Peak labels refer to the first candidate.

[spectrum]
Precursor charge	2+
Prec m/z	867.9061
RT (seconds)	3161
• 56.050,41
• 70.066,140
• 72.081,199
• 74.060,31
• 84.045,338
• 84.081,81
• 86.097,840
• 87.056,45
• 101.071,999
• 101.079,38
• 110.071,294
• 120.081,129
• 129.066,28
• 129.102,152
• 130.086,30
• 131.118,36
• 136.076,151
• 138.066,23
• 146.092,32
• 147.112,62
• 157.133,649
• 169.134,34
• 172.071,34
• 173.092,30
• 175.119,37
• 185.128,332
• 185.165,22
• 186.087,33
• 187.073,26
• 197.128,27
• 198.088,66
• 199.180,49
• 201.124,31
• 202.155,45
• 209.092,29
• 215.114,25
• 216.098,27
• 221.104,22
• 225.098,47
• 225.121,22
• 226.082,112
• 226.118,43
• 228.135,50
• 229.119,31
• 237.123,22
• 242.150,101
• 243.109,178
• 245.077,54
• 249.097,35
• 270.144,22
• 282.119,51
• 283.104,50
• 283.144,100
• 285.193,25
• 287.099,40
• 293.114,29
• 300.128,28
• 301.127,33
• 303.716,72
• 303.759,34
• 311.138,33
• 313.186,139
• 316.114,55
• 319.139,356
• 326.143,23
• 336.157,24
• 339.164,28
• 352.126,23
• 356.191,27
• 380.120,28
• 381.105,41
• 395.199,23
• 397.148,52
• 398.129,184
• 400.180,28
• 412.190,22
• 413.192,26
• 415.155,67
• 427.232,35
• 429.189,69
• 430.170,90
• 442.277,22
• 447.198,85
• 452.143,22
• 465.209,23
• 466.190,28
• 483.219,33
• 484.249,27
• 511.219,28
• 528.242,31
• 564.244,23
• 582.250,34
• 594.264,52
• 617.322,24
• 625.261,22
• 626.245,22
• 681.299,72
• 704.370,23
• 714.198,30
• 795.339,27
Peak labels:
* 84.045 = Imm-Q-NH3
* 86.097 = Imm-L/I
* 87.056 = Imm-N
* 101.071 = Imm-Q
* 110.071 = Imm-H
* 120.081 = Imm-F
* 136.076 = Imm-Y
* 157.133 = a2
* 185.128 = b2
* 285.193 = a3
* 287.099 = int. NGD
* 300.128 = int. QNG
* 301.127 = y2-H2O
* 313.186 = b3
* 319.139 = y2
* 356.191 = int. LQN
* 400.180 = int. NGDI
* 413.192 = int. FQH
* 415.155 = int. QNGD
* 427.232 = b4
* 429.189 = y3-H2O
* 430.170 = y3-NH3
* 447.198 = y3
* 484.249 = b5
* 582.250 = b6-NH3
* 594.264 = y4
* 681.299 = y5
* 795.339 = y6
Proposed peptide: ALQNGDIDLNSFQHY
Probability correct: 99%
Other candidates: none
Precursor error: -1.9 ppm
Matched intensity: 60%
Bond coverage: 9 of 14
Source protein: Lipoprotein (FTRO_0060630, A0A3F3H418)
Residues: 79-93
Organism: Fructobacillus tropaeoli
Neutral mass: 1733.798 Da
Termini: one end was not made by the enzyme

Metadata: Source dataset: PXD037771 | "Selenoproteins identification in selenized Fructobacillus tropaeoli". The sample comes from Fructobacillus tropaeoli. Conditions of this sample: strain: CRL 2034; material: cell-free extract; medium: MRSf; time: 24 h growth; extract: size-exclusion chromatography selenium peak fraction, trypsin digest. Proteolysis: trypsin. These are HCD spectra acquired on Q Exactive HF.